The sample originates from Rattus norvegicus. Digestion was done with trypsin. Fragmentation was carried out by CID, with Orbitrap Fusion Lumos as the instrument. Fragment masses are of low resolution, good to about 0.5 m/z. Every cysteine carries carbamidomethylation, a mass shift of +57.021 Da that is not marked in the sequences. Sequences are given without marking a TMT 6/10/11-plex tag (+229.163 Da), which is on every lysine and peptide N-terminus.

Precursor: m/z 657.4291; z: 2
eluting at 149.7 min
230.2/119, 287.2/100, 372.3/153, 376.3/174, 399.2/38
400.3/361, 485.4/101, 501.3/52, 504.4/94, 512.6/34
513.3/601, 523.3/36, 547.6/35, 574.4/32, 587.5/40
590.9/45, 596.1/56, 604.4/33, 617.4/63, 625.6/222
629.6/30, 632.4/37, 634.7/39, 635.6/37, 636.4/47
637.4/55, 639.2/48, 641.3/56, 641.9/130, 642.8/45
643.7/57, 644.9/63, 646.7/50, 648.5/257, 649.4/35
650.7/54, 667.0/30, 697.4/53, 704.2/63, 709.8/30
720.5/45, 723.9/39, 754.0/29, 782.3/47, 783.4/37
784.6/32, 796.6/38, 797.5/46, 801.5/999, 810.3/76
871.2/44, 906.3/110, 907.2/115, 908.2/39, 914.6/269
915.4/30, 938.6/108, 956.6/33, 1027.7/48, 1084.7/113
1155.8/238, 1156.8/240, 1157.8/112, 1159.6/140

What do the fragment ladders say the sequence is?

Neutral precursor mass: 1312.844 Da, from m/z 657.4291 at charge 2+.

y ions, from the C-terminus, starting at water plus a proton (19.018):
y1 376.3: +357.3 = K(+229.16)
y2 504.4: +128.1 = Q
y3 617.4: +113.0 = L/I
y5 801.5: +184.1 = a gap (could be A + L/I, or P + S, in either order)
y6 914.6: +113.1 = L/I
y7 1027.7: +113.1 = L/I
Going from the last y ion to the whole peptide (MH+): 286.2 = G with the terminal +229.16

b-ion series, N-terminus onward, starting at 1.007 (a proton):
b1 287.2: +286.2 = G with the terminal +229.16
b2 400.3: +113.1 = L/I
b3 513.3: +113.0 = L/I
b5 697.4: +184.1 = a gap (could be A + L/I, or P + S, in either order)
b7 938.6: +241.2 = a gap (could be L/I + Q, in either order)
From the final b ion to the full peptide (MH+, water subtracted): 357.2 = K(+229.16)

What the steps support is GLL[184.1]LQK; they leave the rest open. L stands for leucine or isoleucine, which have the same mass.

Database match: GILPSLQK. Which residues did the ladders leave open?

PS accounts for the 184.1 gap (calc. 184.085).
The peptide's calculated mass is 1312.848 Da.

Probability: 99%
Peak labels: {"287.2": "b(1)", "372.3": "a(2)", "376.3": "y(1)", "400.3": "b(2)", "485.4": "a(3)", "504.4": "y(2)", "513.3": "b(3)", "617.4": "y(3)", "648.5": "precursor-H2O 2+", "697.4": "b(5)", "801.5": "y(5)", "914.6": "y(6)", "938.6": "b(7)", "1027.7": "y(7)"}